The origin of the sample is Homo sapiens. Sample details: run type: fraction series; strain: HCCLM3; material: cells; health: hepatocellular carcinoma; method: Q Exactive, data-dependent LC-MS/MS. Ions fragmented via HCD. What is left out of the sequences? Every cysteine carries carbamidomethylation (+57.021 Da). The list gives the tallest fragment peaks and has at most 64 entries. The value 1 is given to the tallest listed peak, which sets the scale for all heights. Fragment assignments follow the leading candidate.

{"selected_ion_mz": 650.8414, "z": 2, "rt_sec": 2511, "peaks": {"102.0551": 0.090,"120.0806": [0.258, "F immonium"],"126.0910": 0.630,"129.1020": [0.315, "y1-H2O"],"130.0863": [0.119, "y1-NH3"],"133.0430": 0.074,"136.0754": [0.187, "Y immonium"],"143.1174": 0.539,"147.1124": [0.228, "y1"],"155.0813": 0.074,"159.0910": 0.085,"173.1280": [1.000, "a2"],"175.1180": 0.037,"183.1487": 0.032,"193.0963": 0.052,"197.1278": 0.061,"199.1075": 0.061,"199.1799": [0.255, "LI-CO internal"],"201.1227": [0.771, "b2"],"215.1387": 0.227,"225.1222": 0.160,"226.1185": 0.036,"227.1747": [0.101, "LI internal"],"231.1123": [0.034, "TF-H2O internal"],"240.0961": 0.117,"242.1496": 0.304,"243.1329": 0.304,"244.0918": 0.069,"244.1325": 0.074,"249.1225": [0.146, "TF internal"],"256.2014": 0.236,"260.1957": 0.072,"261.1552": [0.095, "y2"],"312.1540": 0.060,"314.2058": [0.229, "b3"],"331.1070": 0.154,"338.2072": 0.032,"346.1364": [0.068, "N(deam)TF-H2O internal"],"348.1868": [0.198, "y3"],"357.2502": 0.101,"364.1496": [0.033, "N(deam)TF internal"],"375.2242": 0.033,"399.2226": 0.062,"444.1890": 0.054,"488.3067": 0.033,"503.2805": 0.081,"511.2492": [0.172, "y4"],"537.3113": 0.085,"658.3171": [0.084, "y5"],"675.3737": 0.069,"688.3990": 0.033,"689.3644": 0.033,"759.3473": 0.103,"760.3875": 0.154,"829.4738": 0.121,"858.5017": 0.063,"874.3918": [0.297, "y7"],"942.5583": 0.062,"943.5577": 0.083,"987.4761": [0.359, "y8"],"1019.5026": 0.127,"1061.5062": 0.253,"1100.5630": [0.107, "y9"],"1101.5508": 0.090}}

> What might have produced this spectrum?
SLIIN(deam)TFYSNK (secure, 99%)

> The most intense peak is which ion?
The m/z 173.1280 peak is a2, meaning the first 2 residues (SL), charge 1+, minus CO.